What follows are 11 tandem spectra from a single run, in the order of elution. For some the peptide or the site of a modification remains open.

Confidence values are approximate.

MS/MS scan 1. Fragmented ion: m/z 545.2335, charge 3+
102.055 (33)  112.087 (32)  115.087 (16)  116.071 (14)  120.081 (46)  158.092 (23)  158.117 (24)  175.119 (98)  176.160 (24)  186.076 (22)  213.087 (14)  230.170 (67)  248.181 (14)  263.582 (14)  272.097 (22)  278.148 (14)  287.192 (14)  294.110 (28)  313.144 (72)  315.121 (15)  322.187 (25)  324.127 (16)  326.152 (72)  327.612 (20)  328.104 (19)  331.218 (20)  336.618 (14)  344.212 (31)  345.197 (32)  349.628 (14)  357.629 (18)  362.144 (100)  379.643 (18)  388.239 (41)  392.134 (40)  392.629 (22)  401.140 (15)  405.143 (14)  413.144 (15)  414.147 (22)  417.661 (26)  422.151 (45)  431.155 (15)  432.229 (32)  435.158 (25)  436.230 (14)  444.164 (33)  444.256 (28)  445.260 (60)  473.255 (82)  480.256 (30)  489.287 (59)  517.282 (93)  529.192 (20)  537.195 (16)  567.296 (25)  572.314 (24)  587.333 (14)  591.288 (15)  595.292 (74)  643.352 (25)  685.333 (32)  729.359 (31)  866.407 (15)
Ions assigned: y1 +R 175.119 | y2 +F 322.187 | y4 +GT 480.256 | y5^2 +E(ca) 324.127 | b1 +(tmt)-T 331.218 | b2 +G 388.239 | b3 +E 517.282 | b5 +PD 729.359 | y1-NH3 158.092 | y5-H2O^2 315.121 | y6-H2O^2 379.643 | y7-H2O^2 444.164 | a3 489.287 | immonium E 102.055 | immonium R-NH3 112.087 | immonium F 120.081 | intact tag 230.170
Ranking:
1. (tmt)-TGEPDEEEGTFR plus a calcium ion in place of two protons (+37.947 Da), site not determined, very likely
Taxon: Mus musculus

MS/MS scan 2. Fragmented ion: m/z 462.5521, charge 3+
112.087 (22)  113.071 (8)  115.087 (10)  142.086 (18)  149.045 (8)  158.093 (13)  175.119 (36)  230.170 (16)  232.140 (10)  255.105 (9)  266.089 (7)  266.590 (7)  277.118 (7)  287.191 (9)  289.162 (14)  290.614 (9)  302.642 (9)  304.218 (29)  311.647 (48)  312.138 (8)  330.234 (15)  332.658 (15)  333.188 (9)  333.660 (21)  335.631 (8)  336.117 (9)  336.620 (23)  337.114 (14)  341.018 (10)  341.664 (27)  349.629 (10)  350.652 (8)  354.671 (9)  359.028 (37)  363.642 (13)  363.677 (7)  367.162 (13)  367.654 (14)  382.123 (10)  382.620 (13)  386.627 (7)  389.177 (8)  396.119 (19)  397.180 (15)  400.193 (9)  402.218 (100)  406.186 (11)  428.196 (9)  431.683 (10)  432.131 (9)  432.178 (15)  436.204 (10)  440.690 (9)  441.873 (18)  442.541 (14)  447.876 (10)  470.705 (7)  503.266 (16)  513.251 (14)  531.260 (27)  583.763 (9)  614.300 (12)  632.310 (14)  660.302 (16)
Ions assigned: y1 +R 175.119 | y2 +G 232.140 | y3 +T 333.188 | y6^2 +IIE(ca) 363.677 | y7^2 +E 428.196 | b1 +(tmt)-G 287.191 | b2 +D 402.218 | b3 +E 531.260 | b4 +E 660.302 | y1-NH3 158.093 | y6-H2O^2 354.671 | b3-H2O 513.251 | a3 503.266 | a4 632.310 | immonium R-NH3 112.087 | intact tag 230.170
Ranking:
1. (tmt)-GDEEIIETGR and a calcium ion in place of two protons (+37.947 Da), position not fixed by the fragments, very likely
Taxon: Mus musculus

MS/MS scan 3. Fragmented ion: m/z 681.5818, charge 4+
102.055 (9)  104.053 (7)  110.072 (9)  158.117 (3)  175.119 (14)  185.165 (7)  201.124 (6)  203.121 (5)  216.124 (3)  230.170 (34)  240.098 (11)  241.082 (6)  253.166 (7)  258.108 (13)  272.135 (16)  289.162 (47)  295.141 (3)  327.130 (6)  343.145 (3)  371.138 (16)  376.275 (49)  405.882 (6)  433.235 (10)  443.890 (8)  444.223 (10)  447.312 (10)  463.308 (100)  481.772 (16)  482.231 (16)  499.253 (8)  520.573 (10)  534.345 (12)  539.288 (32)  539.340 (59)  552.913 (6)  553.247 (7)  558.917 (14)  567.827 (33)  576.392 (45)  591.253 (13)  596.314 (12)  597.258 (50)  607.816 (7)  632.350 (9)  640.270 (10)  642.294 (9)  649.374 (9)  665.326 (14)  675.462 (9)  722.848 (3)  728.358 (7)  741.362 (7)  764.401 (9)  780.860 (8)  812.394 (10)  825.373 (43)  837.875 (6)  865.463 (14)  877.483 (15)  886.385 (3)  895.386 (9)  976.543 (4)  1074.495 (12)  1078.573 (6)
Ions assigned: y1 +K(tmt) 376.275 | y2 +S 463.308 | y3 +I 576.392 | y4 +V 675.462 | b4^2 481.772 | b5^2 +D 539.288 | b6^2 +H 607.816 | b7^2 +D 665.326 | b7^3 443.890 | b8^2 +D 722.848 | b8^3 482.231 | b9^3 +D 520.573 | b10^2 +D 837.875 | b10^3 558.917 | b11^2 +D 895.386 | b11^3 597.258 | b12^3 +E 640.270 | b11-H2O^2 886.385 | internal-IS 201.124 | immonium E 102.055 | immonium M 104.053 | immonium H 110.072 | intact tag 230.170 | b7^3+i 444.223
Ranking:
1. (tmt)-K(tmt)MEDDHDDDDDEEVISK(tmt) picked at isotope +1, near certain
Calculated monoisotopic mass: 2721.2896 Da
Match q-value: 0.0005
Taxon: Mus musculus

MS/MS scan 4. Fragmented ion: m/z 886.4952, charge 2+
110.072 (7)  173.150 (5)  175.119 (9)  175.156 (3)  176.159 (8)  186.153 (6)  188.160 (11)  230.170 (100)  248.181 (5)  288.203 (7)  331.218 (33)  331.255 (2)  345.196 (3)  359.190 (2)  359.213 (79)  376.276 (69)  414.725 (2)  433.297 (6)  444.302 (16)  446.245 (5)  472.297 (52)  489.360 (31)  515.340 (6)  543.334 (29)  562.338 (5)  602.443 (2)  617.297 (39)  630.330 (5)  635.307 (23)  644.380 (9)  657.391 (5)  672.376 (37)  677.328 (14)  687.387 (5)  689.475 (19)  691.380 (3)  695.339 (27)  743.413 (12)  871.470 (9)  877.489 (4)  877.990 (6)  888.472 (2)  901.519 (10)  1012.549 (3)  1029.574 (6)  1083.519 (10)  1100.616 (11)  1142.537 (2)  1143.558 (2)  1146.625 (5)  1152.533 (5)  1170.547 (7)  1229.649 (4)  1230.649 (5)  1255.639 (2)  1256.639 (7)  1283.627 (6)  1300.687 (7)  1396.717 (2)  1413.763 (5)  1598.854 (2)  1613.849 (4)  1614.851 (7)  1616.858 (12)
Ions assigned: y1 +K(tmt) 376.276 | y2 +L 489.360 | y3 +I 602.443 | y4 +S 689.475 | y6 +D(-h2o)D 901.519 | y7 +Q 1029.574 | y8 +A 1100.616 | y9 +E 1229.649 | y10 +A 1300.687 | b1 +(tmt)-E 359.213 | b2 +L 472.297 | b3 +A 543.334 | b4 +E 672.376 | b5 +A 743.413 | b6 +Q 871.470 | b8 +D(-h2o)D 1083.519 | b9 +S 1170.547 | b10 +I 1283.627 | b11 +L 1396.717 | y7-NH3 1012.549 | b9-H2O 1152.533 | a1 331.218 | a2 444.302 | a3 515.340 | a4 644.380 | a10 1255.639 | precursor-H2O^2 877.489 | precursor-NH3^2 877.990 | intact tag 230.170 | y9+i 1230.649
Ranking:
1. (tmt)-ELAEAQD(-h2o)DSILK(tmt), toss-up
2. (tmt)-ELAEAQDD(-h2o)SILK(tmt), toss-up
Localization is not certain.
Taxon: Mus musculus

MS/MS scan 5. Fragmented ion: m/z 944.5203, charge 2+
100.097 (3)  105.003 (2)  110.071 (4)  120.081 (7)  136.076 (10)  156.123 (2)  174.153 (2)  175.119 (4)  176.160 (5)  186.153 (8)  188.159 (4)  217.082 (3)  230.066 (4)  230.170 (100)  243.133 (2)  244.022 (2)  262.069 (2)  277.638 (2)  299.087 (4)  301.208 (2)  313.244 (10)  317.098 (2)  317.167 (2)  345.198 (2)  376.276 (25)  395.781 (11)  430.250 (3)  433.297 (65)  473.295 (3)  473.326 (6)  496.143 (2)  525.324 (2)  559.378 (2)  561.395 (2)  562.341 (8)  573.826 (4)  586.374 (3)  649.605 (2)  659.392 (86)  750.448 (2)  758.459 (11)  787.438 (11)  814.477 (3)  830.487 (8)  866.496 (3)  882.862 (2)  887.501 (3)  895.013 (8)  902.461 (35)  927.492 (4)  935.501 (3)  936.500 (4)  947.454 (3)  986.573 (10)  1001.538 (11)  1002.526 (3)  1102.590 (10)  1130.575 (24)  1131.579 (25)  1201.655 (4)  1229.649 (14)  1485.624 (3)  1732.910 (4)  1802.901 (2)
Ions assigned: y1 +K(tmt) 376.276 | y2 +G 433.297 | y3 +E 562.341 | y4 +P 659.392 | y5 +V 758.459 | y6 +E 887.501 | y7 +V 986.573 | b4 787.438 | b5 +D 902.461 | b6 +V 1001.538 | b7 +E 1130.575 | b8 +V 1229.649 | a8 1201.655 | intact tag 230.170 | b7+i 1131.579
Ranking:
1. (tmt)-ESLK(succ)DVEVPEGK(tmt), very likely
Calculated monoisotopic mass: 1887.0243 Da
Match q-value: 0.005
Taxon: Mus musculus

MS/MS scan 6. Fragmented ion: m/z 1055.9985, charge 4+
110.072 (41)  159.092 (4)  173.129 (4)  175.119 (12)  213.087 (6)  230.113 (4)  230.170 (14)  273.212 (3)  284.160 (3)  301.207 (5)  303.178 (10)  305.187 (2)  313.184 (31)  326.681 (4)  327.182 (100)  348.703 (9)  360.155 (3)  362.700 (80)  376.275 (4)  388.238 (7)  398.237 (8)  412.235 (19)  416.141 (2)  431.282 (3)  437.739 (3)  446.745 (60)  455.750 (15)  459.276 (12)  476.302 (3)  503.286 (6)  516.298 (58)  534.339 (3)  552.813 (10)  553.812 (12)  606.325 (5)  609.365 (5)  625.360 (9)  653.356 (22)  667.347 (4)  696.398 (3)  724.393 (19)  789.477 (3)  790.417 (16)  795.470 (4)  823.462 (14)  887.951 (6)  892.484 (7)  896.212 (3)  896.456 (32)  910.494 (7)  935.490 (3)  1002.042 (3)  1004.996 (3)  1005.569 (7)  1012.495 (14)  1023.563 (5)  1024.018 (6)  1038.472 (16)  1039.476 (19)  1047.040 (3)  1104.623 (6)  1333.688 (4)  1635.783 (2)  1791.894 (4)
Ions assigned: y1 +R 175.119 | y2 +Q 303.178 | y4 +K(tmt)E 789.477 | y7 +VSE 1104.623 | y7^2 552.813 | y9 +ND 1333.688 | y9^2 667.347 | y11^2 +FV 790.417 | y13 +PD 1791.894 | y13^2 896.456 | b1 +(tmt)-A 301.207 | b2 +S 388.238 | b3 +A 459.276 | b4 +G 516.298 | b5 +H 653.356 | b5^2 327.182 | b6 +A 724.393 | b6^2 362.700 | b7 +V 823.462 | b7^2 412.235 | b8 +S 910.494 | b8^2 455.750 | y13-NH3^2 887.951 | b8-H2O 892.484 | b8-H2O^2 446.745 | b10-H2O^2 553.812 | a1 273.212 | a3 431.282 | a5 625.360 | a6 696.398 | a7 795.470 | internal-DP 213.087 | internal-TQ 230.113 | internal-PDF 360.155 | internal-QDDG 416.141 | immonium H 110.072 | immonium W 159.092 | intact tag 230.170
Ranking:
1. (tmt)-ASAGHAVSITQDDGGADDWETDPDFVNDVSEK(tmt)EQR picked at isotope +1, near certain
Calculated monoisotopic mass: 4218.9620 Da
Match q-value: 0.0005
Taxon: Mus musculus

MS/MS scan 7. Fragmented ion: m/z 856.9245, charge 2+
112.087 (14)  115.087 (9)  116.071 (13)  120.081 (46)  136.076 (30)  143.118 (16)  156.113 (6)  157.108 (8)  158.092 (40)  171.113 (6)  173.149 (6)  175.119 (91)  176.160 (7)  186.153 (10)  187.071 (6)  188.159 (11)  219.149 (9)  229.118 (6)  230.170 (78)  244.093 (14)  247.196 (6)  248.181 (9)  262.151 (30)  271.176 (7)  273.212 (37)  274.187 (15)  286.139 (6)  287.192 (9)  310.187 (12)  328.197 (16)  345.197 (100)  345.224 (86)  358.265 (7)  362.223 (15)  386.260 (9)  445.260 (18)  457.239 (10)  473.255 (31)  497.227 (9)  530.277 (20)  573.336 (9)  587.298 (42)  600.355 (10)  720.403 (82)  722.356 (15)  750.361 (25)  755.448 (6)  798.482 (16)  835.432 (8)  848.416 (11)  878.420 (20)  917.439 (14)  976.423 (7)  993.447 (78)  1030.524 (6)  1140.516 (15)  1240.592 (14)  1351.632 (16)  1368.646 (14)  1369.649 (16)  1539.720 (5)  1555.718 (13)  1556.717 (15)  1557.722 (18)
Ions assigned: y1 +R 175.119 | y3 +GL 345.224 | y5 +VE 573.336 | y6 +F 720.403 | y7 +D 835.432 | y12 1368.646 | b1 +(tmt)-D 345.197 | b6 878.420 | b7 +D 993.447 | b8 +F 1140.516 | y1-H2O 157.108 | y1-NH3 158.092 | y2-NH3 271.176 | y3-NH3 328.197 | y4-NH3 457.239 | y12-NH3 1351.632 | precursor-NH3^2 848.416 | internal-GL-CO 143.118 | internal-GL 171.113 | internal-EG 187.071 | internal-VE 229.118 | internal-VEG 286.139 | immonium R-NH3 112.087 | immonium F 120.081 | immonium Y 136.076 | intact tag 230.170 | y12+i 1369.649
Ranking:
1. (tmt)-DTGTYE(-h2o)DFVEGLR, toss-up
2. (tmt)-DTGT(-h2o)YEDFVEGLR, long shot
3. (tmt)-DT(-h2o)GTYEDFVEGLR, long shot
Localization is not certain.
Taxon: Mus musculus

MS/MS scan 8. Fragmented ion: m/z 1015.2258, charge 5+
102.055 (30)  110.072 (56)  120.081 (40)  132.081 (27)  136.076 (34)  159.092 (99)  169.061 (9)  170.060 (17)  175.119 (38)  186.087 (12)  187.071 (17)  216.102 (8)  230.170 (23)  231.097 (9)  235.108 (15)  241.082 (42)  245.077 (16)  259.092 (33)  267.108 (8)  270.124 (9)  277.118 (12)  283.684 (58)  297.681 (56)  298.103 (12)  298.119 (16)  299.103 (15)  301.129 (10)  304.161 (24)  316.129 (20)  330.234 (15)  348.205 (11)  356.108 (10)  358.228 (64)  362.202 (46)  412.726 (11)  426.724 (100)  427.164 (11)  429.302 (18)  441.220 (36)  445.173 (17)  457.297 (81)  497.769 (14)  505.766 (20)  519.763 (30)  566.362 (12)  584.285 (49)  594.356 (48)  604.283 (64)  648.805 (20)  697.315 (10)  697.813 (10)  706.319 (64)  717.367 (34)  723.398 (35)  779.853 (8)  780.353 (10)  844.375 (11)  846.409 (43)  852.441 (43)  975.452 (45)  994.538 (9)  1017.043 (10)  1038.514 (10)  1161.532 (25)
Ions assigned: y1 +R 175.119 | y2 +E 304.161 | y3 +H 441.220 | y4 +Y 604.283 | y5 +I 717.367 | y6 +E 846.409 | y7 +E 975.452 | y8 +W 1161.532 | b1 +(tmt)-Q 358.228 | b2 +V 457.297 | b3 +H 594.356 | b3^2 297.681 | b4 +E 723.398 | b4^2 362.202 | b5 +E 852.441 | b5^2 426.724 | b6 +W 1038.514 | b6^2 519.763 | b7^2 +E 584.285 | b8^2 +E 648.805 | b9^2 +D 706.319 | b10^2 +F 779.853 | b11^2 +E 844.375 | b9-H2O^2 697.315 | b9-NH3^2 697.813 | a1 330.234 | a2 429.302 | a3 566.362 | internal-EG-H2O 169.061 | internal-GQ 186.087 | internal-EG 187.071 | internal-EE-CO 231.097 | internal-EE-H2O 241.082 | internal-ED 245.077 | internal-EE 259.092 | internal-HE 267.108 | internal-FE 277.118 | internal-EW-H2O 298.119 | internal-YH 301.129 | internal-EW 316.129 | internal-EEW-H2O 427.164 | internal-EEW 445.173 | immonium E 102.055 | immonium H 110.072 | immonium F 120.081 | immonium Y 136.076 | immonium W 159.092 | intact tag 230.170 | b10^2+i 780.353
Ranking:
1. (tmt)-QVHEEWEEDFEEGQEYYEREEGYDEGEEEWEEIYHER picked at isotope +3, near certain
Calculated monoisotopic mass: 5068.0859 Da
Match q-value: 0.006
Taxon: Mus musculus

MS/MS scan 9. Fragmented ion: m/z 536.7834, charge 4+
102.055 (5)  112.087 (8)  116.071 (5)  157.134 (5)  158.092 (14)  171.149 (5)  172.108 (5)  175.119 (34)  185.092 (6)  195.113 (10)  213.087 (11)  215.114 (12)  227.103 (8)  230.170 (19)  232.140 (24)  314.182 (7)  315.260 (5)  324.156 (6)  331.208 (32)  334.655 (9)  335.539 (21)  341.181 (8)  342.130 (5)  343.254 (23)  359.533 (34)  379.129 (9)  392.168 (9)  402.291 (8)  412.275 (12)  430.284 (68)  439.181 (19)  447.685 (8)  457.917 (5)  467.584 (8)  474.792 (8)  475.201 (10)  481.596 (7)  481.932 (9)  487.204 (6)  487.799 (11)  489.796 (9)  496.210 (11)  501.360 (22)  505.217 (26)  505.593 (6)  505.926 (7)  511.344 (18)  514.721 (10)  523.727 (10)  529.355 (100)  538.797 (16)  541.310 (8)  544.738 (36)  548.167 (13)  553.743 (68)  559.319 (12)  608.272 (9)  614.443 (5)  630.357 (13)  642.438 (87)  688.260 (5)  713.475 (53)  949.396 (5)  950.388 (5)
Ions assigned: y1 +R 175.119 | y2 +G 232.140 | y3 +V 331.208 | y5 +EV 559.319 | y6 +A 630.357 | y7^2 +D(ca) 392.168 | y9^2 +PE 505.217 | y10^2 +P 553.743 | b1 +(tmt)-L 343.254 | b2 +S 430.284 | b3 +V 529.355 | b4 +L 642.438 | b5 +A 713.475 | y1-NH3 158.092 | y2-NH3 215.114 | y3-NH3 314.182 | y5-H2O 541.310 | y8-H2O^2 447.685 | y9-H2O^2 496.210 | y10-H2O^2 544.738 | b2-H2O 412.275 | b3-H2O 511.344 | a1 315.260 | a2 402.291 | a3 501.360 | a4 614.443 | internal-PD-CO 185.092 | internal-PP 195.113 | internal-PD 213.087 | internal-PE 227.103 | internal-PPE 324.156 | internal-DPPE 439.181 | internal-PPED(ca)A 548.167 | immonium E 102.055 | immonium R-NH3 112.087 | intact tag 230.170
Ranking:
1. (tmt)-LSVLALPDPPEDAEVVGR plus a calcium ion in place of two protons (+37.947 Da), site not determined, very likely
Taxon: Mus musculus

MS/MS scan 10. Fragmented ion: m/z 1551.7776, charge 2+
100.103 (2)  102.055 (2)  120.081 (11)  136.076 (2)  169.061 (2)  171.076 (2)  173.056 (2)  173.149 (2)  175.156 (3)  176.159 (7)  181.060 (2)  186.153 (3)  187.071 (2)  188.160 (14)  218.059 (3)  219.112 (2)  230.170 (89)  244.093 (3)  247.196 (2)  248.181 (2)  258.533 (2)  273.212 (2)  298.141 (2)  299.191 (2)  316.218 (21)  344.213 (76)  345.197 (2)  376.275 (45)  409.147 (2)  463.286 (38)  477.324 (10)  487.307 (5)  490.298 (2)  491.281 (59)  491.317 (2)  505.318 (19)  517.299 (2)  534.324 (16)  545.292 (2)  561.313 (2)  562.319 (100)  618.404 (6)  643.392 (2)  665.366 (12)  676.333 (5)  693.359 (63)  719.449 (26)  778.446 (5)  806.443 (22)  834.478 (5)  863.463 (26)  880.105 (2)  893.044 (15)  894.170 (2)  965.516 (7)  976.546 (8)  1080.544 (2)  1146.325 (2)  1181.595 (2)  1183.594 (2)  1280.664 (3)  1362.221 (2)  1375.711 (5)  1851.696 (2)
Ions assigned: y1 +K(tmt) 376.275 | y2 +E 505.318 | y3 +I 618.404 | y4 +T 719.449 | y5 +D 834.478 | y6 +M 965.516 | y7 +D 1080.544 | y8 +T 1181.595 | y9 +V 1280.664 | b1 +(tmt)-N 344.213 | b2 +F 491.281 | b3 +A 562.319 | b4 +M 693.359 | b5 +I 806.443 | b6 +G 863.463 | b7 +L 976.546 | y2-H2O 487.307 | b3-NH3 545.292 | b4-NH3 676.333 | a1 316.218 | a2 463.286 | a3 534.324 | a4 665.366 | a5 778.446 | internal-GE-H2O 169.061 | internal-GE 187.071 | internal-GC(cam) 218.059 | internal-FA 219.112 | internal-GEG 244.093 | immonium E 102.055 | immonium F 120.081 | intact tag 230.170
Ranking:
1. (tmt)-NFAMIGLGC(cam)GEGGEVVVTDMDTIEK(tmt) picked at isotope +2, near certain
Calculated monoisotopic mass: 3099.5332 Da
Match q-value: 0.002
Taxon: Mus musculus

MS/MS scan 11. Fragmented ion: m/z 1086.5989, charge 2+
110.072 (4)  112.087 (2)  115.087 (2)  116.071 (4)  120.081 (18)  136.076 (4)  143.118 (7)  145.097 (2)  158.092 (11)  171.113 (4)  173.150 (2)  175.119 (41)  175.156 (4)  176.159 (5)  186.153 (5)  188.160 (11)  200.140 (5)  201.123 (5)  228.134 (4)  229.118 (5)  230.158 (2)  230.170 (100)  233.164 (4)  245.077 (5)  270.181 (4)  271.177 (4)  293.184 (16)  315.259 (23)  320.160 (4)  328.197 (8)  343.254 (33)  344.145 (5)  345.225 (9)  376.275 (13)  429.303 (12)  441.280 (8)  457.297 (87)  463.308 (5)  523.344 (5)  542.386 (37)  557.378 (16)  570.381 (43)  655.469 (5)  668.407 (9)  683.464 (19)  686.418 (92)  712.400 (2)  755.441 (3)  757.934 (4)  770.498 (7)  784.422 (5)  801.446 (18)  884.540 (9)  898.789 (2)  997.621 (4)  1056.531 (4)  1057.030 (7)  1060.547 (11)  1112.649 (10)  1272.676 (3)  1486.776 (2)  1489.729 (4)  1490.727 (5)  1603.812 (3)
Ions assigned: y1 +R 175.119 | y3 +GI 345.225 | y5 +VI 557.378 | y6 +E 686.418 | y7 +N(deam) 801.446 | y9 +C(cam)V 1060.547 | y13 1489.729 | b1 +(tmt)-L 343.254 | b2 +N 457.297 | b3 +I 570.381 | b4 +I 683.464 | b5 +S 770.498 | b6 +N 884.540 | b7 +L 997.621 | b8 +D 1112.649 | b9 +C(cam) 1272.676 | b11 +VN(deam) 1486.776 | y1-NH3 158.092 | y2-NH3 271.177 | y3-NH3 328.197 | y4-NH3 441.280 | y6-H2O 668.407 | y7-NH3 784.422 | a1 315.259 | a2 429.303 | a3 542.386 | a4 655.469 | internal-IG-CO 143.118 | internal-IG 171.113 | internal-NI-CO 200.140 | internal-IS 201.123 | internal-NI 228.134 | internal-LD 229.118 | internal-N(deam)E 245.077 | internal-VIG 270.181 | internal-VN(deam)E 344.145 | immonium R-NH3 112.087 | intact tag 230.170 | y13+i 1490.727
Ranking:
1. (tmt)-LNIISNLDC(cam)VN(deam)EVIGIR, near certain
Calculated monoisotopic mass: 2171.1823 Da
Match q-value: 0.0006

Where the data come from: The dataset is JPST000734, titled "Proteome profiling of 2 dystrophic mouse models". The sample was obtained from Mus musculus. Sample details: strain: C57BL/6 background; material: tibialis anterior muscle; health: mixed: healthy and Duchenne muscular dystrophy models; time: 16 weeks of age; multiplexed genotypes: wild type, mdx, mdx52 (3 mice each); fraction: IEF fraction 10. The proteins underwent trypsin digestion. Fragmentation: HCD; instrument: Q Exactive.